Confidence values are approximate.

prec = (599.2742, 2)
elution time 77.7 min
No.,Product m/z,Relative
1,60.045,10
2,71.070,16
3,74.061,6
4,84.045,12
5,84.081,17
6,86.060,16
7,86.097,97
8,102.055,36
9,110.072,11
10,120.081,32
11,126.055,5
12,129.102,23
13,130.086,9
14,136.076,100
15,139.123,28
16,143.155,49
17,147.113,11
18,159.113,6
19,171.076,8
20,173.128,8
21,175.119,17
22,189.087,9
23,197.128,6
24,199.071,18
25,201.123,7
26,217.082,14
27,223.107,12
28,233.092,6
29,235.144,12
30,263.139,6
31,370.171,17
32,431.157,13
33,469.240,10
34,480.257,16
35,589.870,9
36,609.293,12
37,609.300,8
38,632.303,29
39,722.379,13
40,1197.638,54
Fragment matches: 175.119 is y1 | 480.257 is y4 | 609.300 is y5 | 722.379 is y6 | 60.045 is imm(S) | 84.045 is imm(E-H2O) | 86.097 is imm(L/I) | 102.055 is imm(E) | 120.081 is imm(F)
Best candidate: [Carbamyl]-SSEEIESAFR
Match confidence: 35%
Neutral mass: 1196.534 Da

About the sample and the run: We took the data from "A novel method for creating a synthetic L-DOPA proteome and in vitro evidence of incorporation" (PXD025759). The biological source of the sample is Homo sapiens. enzyme=trypsin. Spectrometer: Q Exactive.